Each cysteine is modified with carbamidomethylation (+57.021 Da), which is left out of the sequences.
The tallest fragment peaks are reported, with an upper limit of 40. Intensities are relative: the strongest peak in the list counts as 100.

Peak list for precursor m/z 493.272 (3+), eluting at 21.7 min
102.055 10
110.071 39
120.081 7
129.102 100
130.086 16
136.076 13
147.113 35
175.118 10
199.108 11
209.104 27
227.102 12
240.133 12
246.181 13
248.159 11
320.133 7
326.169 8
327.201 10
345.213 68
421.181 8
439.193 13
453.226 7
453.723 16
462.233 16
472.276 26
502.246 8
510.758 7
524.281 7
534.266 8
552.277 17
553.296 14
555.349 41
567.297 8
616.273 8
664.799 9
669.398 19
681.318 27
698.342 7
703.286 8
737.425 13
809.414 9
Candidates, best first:
1. HAETLEKNPLPTK	99%
Formula: C65H108N18O21; Measured neutral mass: 1476.794 Da
Peaks accounted for: 102.055 is immonium E, 110.071 is immonium H, 129.102 is y1-H2O, 130.086 is y1-NH3, 147.113 is y1, 199.108 is internal PT, 209.104 is b2, 248.159 is y2, 320.133 is b3-H2O, 327.201 is y3-H2O, 345.213 is y3, 421.181 is b4-H2O, 439.193 is b4, 453.226 is b8-H2O++, 453.723 is b8-NH3++, 462.233 is b8++, 472.276 is internal TLEK, 502.246 is b9-NH3++, 510.758 is b9++, 524.281 is a5, 534.266 is b5-H2O, 552.277 is b5, 555.349 is y5, 567.297 is b10++, 669.398 is y6, 681.318 is b6, 809.414 is b7

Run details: Organism(s): Nasonia vitripennis. The sample was digested using trypsin. Which instrument? Q Exactive HF.